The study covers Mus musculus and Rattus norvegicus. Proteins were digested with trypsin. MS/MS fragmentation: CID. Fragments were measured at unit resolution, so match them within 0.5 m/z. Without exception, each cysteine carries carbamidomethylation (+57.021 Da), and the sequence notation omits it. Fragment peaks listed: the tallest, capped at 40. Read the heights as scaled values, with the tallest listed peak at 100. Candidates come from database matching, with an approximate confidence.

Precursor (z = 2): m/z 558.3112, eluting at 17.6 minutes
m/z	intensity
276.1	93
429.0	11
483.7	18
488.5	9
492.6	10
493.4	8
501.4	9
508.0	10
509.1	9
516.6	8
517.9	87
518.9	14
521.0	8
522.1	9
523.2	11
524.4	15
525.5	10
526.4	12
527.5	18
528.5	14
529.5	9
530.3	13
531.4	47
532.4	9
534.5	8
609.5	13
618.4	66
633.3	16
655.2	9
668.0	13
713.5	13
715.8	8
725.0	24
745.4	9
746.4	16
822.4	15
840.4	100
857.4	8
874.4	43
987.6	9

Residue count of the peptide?
A total of 9 residues.

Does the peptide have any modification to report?
No reportable modification.

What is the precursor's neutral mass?
Subtract 1.00728 from the m/z and multiply the result by 2: 1114.608 Da.

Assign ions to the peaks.
276.1 is y2, 633.3 is y5, 746.4 is y6, 822.4 is b7-H2O, 840.4 is b7, 857.4 is y7-NH3, 874.4 is y7

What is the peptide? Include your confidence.
LQQLNKDTR
Probability correct: 99%

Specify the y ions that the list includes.
y2, y5, y6 and y7.